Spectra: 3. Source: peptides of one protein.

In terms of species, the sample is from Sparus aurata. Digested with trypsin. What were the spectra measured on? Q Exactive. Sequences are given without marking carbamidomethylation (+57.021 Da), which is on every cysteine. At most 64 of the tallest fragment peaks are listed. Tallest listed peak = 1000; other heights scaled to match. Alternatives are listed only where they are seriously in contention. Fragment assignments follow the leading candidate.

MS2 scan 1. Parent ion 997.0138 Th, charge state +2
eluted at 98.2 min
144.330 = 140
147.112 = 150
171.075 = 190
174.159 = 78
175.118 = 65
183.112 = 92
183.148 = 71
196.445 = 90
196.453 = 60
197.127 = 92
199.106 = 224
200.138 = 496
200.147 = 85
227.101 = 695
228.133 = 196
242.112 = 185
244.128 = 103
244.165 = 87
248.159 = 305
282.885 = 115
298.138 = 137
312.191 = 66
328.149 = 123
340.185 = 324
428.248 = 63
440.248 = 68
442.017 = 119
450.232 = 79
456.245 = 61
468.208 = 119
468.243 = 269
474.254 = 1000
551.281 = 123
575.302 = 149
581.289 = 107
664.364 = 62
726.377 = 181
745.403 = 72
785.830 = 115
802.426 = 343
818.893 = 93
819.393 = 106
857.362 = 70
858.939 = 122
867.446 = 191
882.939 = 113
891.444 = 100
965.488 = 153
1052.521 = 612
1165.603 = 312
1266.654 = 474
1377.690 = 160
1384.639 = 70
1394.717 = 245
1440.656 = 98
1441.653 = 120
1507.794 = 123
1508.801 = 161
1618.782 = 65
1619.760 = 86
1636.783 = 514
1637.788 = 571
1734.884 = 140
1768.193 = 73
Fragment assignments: [(147.112, "y1"), (248.159, "y2"), (474.254, "y4"), (575.302, "y5"), (745.403, "y7"), (802.426, "y8"), (965.488, "y9"), (1052.521, "y10"), (1165.603, "y11"), (1266.654, "y12"), (1394.717, "y13"), (1507.794, "y14"), (867.446, "y16 2+"), (456.245, "y4-H2O"), (1377.690, "y13-NH3"), (858.939, "y16-NH3 2+"), (171.075, "b2-H2O"), (242.112, "b3-H2O"), (468.208, "b5-H2O"), (581.289, "b6-H2O"), (199.106, "internal TP"), (227.101, "internal PE"), (228.133, "internal GGL"), (298.138, "internal APE"), (312.191, "internal LTP"), (328.149, "internal TPE"), (340.185, "internal PEL"), (468.243, "internal PELQ"), (1508.801, "y14 iso1")]
Sequence: TSAPELQTISYGGLTPETK
Estimated confidence: 99%

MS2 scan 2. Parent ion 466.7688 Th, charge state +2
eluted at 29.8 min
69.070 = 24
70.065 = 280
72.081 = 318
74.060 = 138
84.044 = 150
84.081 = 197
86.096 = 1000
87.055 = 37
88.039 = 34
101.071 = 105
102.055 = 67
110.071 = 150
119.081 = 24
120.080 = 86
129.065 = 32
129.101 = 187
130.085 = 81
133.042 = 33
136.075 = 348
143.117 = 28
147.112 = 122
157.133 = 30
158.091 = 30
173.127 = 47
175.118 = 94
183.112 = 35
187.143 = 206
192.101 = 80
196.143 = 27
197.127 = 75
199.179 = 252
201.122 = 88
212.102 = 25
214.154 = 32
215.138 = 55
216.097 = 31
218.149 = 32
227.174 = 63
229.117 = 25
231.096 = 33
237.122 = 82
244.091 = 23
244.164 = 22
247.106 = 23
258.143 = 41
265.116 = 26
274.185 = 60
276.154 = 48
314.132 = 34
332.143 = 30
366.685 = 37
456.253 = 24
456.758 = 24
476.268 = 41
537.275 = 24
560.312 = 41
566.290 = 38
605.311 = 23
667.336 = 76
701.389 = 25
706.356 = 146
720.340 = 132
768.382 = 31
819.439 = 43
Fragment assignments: [(147.112, "y1"), (276.154, "y2"), (476.268, "y4"), (605.311, "y5"), (706.356, "y6"), (819.439, "y7"), (227.174, "b2"), (129.101, "y1-H2O"), (130.085, "y1-NH3"), (258.143, "y2-H2O"), (199.179, "a2"), (314.132, "internal TET-H2O"), (332.143, "internal TET"), (72.081, "imm. V"), (74.060, "imm. T"), (84.044, "imm. E-H2O"), (84.081, "imm. K-NH3"), (86.096, "imm. L/I"), (102.055, "imm. E")]
Sequence: ILTETVEK
Estimated confidence: 99%

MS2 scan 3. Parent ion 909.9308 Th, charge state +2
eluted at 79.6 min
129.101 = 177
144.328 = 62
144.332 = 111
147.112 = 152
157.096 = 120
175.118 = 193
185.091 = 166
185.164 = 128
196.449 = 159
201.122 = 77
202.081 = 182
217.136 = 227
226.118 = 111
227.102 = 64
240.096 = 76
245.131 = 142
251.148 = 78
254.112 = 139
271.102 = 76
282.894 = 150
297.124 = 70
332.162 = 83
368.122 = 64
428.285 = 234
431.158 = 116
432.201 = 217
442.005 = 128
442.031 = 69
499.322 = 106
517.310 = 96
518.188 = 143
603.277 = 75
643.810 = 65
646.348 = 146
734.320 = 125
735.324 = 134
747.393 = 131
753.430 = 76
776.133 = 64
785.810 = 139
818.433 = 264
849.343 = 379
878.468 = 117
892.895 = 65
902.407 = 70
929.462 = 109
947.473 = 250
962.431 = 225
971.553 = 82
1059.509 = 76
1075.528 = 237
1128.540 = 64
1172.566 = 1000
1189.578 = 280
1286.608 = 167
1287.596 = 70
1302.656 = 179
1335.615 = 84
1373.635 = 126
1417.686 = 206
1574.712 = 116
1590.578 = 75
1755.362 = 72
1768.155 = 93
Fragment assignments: [(175.118, "y1"), (432.201, "y3"), (734.320, "y6"), (849.343, "y7"), (962.431, "y8"), (1172.566, "y10"), (1286.608, "y11"), (643.810, "y11 2+"), (1373.635, "y12"), (1574.712, "y14"), (245.131, "b2"), (332.162, "b3"), (217.136, "a2")]
Sequence: MLSNSNPLLDNTSPCR
Estimated confidence: 99%

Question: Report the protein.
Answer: Mucin-5AC-like (LOC115574765, A0A671YMJ9).